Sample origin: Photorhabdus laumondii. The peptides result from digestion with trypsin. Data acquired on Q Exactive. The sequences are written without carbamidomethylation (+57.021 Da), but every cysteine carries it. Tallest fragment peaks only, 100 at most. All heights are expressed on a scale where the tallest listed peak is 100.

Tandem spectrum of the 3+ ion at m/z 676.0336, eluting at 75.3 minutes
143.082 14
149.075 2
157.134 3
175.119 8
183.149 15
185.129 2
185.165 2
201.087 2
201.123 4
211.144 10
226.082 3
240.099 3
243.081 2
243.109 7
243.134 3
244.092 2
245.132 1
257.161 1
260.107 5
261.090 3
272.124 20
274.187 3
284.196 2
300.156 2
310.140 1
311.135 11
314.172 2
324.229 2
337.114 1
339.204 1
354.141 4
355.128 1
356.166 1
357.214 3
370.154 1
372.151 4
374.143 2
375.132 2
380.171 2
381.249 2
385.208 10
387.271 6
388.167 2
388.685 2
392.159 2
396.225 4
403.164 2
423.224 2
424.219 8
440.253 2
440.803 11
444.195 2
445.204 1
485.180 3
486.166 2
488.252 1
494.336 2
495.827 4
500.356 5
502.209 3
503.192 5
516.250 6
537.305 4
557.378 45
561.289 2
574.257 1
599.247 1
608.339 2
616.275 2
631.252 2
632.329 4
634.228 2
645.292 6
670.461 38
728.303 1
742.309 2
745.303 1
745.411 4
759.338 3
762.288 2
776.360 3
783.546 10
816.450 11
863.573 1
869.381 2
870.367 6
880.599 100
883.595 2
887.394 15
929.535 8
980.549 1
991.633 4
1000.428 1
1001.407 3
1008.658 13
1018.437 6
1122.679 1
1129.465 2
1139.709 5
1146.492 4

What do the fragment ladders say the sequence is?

The precursor sits at m/z 676.0336 with charge 3+, so the neutral mass is 2025.079 Da.

y ions: C-terminus first, starting mass water plus a proton (19.018):
y1 175.119: +156.101 = R
y2 274.187: +99.068 = V
y3 387.271: +113.084 = L/I
y4 500.356: +113.085 = L/I
y5 557.378: +57.022 = G
y6 670.461: +113.083 = L/I
y7 783.546: +113.085 = L/I
y8 880.599: +97.053 = P
y9 1008.658: +128.059 = Q
MH+ exceeds the last y ion by 1017.43, corresponding to unidentified residues

b-ion series, N-terminus onward, starting at 1.007 (a proton):
b2 143.082: +142.075 = tentatively A + A
b3 272.124: +129.042 = E
b4 385.208: +113.084 = L/I
b5 516.250: +131.042 = M
b6 645.292: +129.042 = E
b7 759.338: +114.046 = N
b8 887.394: +128.056 = Q
b9 1018.437: +131.043 = M
b10 1146.492: +128.055 = Q

Result: [142.075]ELMENQMQPLLGLLVR, incomplete where a mass is shown. I and L are not distinguished.

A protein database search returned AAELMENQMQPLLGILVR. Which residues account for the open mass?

142.075 = AA (calculated 142.074)
Peptide mass: 2025.075 Da (calculated).

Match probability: 0.99
Peak assignments: 143.082: b2; 175.119: y1; 183.149: internal-PL-CO; 201.087: internal-AE; 211.144: internal-PL; 226.082: internal-EN-H2O; 243.081: internal-ME-H2O; 243.109: internal-NQ; 243.134: internal-EL; 244.092: internal-EN; 245.132: internal-LM; 257.161: y2-NH3; 260.107: internal-QM; 261.090: internal-ME; 272.124: b3; 274.187: y2; 284.196: internal-LLG; 314.172: internal-AEL; 324.229: internal-PLL; 339.204: internal-QPL; 354.141: internal-ENQ-H2O; 357.214: a4; 372.151: internal-ENQ; 375.132: internal-MEN; 381.249: internal-PLLG; 385.208: b4; 387.271: y3; 388.167: internal-QMQ; 440.803: y8^2; 488.252: a5; 494.336: internal-PLLGI; 500.356: y4; 502.209: internal-NQMQ; 503.192: internal-MENQ; 516.250: b5; 557.378: y5; 645.292: b6; 670.461: y6; 742.309: b7-NH3; 759.338: b7; 783.546: y7; 863.573: y8-NH3; 869.381: b8-H2O; 870.367: b8-NH3; 880.599: y8; 887.394: b8; 991.633: y9-NH3; 1000.428: b9-H2O; 1001.407: b9-NH3; 1008.658: y9; 1018.437: b9; 1122.679: y10-NH3; 1129.465: b10-NH3; 1146.492: b10